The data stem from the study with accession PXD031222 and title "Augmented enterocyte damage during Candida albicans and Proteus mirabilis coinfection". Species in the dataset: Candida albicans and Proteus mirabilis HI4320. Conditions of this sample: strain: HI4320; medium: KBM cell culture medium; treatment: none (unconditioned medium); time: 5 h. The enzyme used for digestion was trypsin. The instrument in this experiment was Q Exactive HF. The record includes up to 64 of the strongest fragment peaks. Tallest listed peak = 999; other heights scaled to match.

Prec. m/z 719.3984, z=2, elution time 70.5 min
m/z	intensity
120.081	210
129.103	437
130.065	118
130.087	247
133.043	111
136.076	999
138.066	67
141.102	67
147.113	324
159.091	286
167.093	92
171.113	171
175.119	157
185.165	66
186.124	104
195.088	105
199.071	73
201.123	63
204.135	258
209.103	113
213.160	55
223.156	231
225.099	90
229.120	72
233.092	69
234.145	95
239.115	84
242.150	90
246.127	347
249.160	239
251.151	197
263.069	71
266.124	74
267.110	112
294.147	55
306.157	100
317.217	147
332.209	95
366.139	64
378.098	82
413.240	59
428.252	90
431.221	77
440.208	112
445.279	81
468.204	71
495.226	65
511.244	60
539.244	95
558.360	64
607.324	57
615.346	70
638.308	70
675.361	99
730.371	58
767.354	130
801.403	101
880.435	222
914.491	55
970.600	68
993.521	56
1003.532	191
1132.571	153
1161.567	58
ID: C[Carbamidomethyl]IGHAVELIQLGK
Conf.: firm
Formula: C63H108N18O18S | Precursor error: +0.9 ppm | Bond coverage: 9 of 12 | Protein match: 3-oxoacyl-[acyl-carrier-protein] synthase 1 (fabB, B4EZG2) | Residues: 167-179 | Species: Proteus mirabilis | Precursor neutral mass: 1436.782 Da | Order not shown by the fragments: C1-H4
Ions assigned: 129.103 y1-H2O+, 130.087 y1-NH3+, 133.043 a1+, 147.113 y1+, 186.124 y2-H2O+, 204.135 y2+, 246.127 a2+, 266.124 GHA internal, 317.217 y3+, 413.240 AVEL internal, 428.252 y4-NH3+, 440.208 a4+, 445.279 y4+, 468.204 b4+, 511.244 a5+, 539.244 b5+, 558.360 y5+, 638.308 b6+, 767.354 b7+, 880.435 b8+, 970.600 y9+, 993.521 b9+